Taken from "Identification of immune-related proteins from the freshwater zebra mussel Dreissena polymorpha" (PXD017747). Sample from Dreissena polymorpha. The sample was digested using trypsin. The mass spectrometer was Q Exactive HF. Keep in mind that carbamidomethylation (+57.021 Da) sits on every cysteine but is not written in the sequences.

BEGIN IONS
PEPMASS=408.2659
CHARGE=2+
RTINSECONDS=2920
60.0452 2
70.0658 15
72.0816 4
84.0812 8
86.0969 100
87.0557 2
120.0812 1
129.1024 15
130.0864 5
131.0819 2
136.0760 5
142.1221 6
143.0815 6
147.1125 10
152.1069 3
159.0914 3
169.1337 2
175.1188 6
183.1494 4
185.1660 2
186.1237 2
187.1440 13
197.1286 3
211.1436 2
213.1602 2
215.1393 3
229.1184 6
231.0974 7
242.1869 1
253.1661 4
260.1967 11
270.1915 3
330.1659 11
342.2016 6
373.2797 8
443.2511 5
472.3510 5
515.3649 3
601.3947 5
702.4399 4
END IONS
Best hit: LTEVLLK [0.99]
PTMs: none | Elemental formula: C38H70N8O11 | Theoretical neutral mass: 814.5164 Da | Error: +1.0 ppm | Bonds covered: 6 of 6 | Observed mass: 814.517 Da
Fragment assignments: 72.08 imm V, 84.08 imm K-NH3, 86.10 imm L/I, 129.10 y(1)-H2O, 130.09 y(1)-NH3, 147.11 y(1), 185.17 int VL-CO, 187.14 a(2), 197.13 b(2)-H2O, 213.16 int VL, 215.14 b(2), 229.12 int EV, 231.10 int TE, 242.19 y(2)-H2O, 260.20 y(2), 330.17 int TEV, 342.20 int EVL, 373.28 y(3), 443.25 b(4), 472.35 y(4), 601.39 y(5), 702.44 y(6)